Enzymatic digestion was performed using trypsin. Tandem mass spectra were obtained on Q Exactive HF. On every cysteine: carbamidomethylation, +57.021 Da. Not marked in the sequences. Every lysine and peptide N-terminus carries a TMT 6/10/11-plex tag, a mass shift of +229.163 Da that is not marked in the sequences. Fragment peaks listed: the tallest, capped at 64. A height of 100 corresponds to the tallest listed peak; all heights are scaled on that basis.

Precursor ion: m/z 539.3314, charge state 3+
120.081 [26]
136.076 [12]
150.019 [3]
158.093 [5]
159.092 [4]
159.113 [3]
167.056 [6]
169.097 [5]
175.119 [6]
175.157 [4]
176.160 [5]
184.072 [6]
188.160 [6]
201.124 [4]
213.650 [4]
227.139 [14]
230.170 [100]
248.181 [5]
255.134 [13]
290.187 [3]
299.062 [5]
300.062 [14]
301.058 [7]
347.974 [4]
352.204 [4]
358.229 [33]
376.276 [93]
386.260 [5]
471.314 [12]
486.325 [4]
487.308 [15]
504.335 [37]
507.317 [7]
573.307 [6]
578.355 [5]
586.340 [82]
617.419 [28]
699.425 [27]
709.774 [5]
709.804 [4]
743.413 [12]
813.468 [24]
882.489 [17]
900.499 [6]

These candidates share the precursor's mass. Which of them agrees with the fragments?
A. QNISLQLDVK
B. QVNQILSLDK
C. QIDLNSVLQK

Final answer: C, QIDLNSVLQK.

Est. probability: 99%
Matched peaks: intact tag (230.170), b1 (358.229), y1 (376.276), b2 (471.314), y2-H2O (486.325), y2-NH3 (487.308), y2 (504.335), y7-NH3++ (507.317), b3 (586.340), y3 (617.419), b4 (699.425), b5 (813.468), b6-H2O (882.489), b6 (900.499)